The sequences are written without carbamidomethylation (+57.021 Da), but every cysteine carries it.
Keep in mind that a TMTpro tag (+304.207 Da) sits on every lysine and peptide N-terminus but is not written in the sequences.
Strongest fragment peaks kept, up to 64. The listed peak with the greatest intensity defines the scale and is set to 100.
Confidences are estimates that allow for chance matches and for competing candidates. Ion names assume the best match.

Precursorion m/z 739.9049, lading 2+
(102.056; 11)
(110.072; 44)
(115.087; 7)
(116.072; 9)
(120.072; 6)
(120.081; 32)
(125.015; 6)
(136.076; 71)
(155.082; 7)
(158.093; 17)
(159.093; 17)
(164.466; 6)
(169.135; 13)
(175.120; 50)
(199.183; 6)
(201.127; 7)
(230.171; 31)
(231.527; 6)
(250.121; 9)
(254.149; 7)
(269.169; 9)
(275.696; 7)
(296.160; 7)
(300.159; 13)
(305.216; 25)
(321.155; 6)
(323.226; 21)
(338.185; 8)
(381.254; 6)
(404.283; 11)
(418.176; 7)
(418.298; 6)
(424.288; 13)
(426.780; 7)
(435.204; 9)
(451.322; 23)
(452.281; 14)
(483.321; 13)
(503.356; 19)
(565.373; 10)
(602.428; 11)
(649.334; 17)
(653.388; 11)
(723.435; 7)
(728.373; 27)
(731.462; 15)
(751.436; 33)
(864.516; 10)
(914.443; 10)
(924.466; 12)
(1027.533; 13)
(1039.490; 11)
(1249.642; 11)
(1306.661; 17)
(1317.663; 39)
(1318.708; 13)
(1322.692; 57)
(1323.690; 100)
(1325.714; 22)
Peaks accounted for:
* 175.120 = y1 +R
* 338.185 = y2 +Y
* 728.373 = y5 +LYN
* 914.443 = y7 +GE
* 1027.533 = y8 +L
* 452.281 = b1 +F
* 565.373 = b2 +L
* 751.436 = b4 +GE
* 864.516 = b5 +L
* 158.093 = y1-NH3
* 321.155 = y2-NH3
* 435.204 = y3-NH3
* 424.288 = a1
* 300.159 = int(LGE)
* 102.056 = imm E
* 120.081 = imm F
* 136.076 = imm Y
* 305.216 = intact tag
Sequence: FLGELYNYR [99%]
Mods: only the fixed ones | Molecular formula: C64[13C]7H104N14[15N]2O18 | Theoretical neutral mass: 1477.7890 Da | Precursor mass error: +4.2 ppm | Explained intensity: 36% | Cleavages seen: 6 of 8 | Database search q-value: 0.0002 | From protein: Regulator of nonsense transcripts 2 (Upf2, A2AT37) | Precursor neutral mass: 1477.795 Da | Order not fixed by the main ion series: G3-E4, Y6-N7
Probable second peptide in the scan: VVVEPVGPVDFQPETFR (3+), giving b2 503.356, y5 649.334, b4 731.462, y7 924.466, y8 1039.490

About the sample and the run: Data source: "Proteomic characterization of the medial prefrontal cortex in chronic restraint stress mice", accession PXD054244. organism=Mus musculus. Sample conditions: material: medial prefrontal cortex. Digestion of the proteins employed trypsin. The instrument in this experiment was Orbitrap Fusion Lumos.